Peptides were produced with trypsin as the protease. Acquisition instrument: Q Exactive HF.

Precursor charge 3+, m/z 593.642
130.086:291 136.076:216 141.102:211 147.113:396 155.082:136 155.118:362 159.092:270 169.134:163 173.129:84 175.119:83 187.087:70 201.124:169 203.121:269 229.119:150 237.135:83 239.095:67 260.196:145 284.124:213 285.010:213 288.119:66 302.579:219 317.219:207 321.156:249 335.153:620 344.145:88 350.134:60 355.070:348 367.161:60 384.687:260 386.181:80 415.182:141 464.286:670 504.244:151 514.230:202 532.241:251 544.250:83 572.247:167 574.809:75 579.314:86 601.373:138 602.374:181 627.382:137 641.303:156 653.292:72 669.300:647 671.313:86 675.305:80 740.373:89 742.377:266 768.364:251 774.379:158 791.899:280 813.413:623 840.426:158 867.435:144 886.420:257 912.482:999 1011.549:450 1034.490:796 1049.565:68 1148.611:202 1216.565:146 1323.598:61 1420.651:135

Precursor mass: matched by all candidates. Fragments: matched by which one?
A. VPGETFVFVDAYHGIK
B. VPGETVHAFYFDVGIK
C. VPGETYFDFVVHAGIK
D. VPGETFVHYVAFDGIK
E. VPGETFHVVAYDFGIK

Answer: E
Series b and y, matched ions: 7 for A, 5 for B, 5 for C, 10 for D and 16 for E.

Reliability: 0.99
Fragment matches: 147.113 is y1, 260.196 is y2, 317.219 is y3, 464.286 is y4, 579.314 is y5, 742.377 is y6, 813.413 is y7, 912.482 is y8, 1011.549 is y9, 1148.611 is y10, 574.809 is y10^2, 791.899 is y14^2, 840.426 is y15^2, 768.364 is b7, 384.687 is b7^2, 867.435 is b8, 130.086 is y1-17, 169.134 is a2, 740.373 is a7, 155.082 is int. PG, 237.135 is int. HV, 284.124 is int. PGE, 288.119 is int. GET, 350.134 is int. AYD, 386.181 is int. TFH, 532.241 is int. PGETF, 669.300 is int. PGETFH, 136.076 is Y immonium